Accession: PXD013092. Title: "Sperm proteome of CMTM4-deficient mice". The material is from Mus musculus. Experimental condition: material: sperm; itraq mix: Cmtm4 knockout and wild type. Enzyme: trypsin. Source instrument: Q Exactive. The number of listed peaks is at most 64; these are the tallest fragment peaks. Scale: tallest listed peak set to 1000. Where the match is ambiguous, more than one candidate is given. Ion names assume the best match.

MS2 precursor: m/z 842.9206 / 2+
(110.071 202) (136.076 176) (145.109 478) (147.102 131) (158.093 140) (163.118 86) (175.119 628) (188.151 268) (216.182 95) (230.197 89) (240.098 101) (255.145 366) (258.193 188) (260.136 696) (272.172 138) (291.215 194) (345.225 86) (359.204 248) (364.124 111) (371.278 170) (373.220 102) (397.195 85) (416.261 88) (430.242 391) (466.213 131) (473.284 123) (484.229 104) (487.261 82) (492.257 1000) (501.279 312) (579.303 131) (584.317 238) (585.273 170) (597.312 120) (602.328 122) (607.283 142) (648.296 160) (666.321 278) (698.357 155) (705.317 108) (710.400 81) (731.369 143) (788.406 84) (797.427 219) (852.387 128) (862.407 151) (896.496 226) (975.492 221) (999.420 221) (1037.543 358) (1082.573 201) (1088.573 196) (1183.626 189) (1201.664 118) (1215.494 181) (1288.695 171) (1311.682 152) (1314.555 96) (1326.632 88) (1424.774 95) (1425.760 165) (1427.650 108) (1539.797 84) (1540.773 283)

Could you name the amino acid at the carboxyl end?
It is arginine (R).

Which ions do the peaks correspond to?
175.119 y1, 666.321 y5, 999.420 y8, 1215.494 y10, 1314.555 y11, 1427.650 y12, 258.193 b1, 371.278 b2, 158.093 y1-17, 705.317 y12-18^2, 230.197 a1, 136.076 imm(Y), 145.109 tag ion

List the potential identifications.
[+144.1021]-LLVTDMSDAEQYR - 0.99

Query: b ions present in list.
b1 and b2.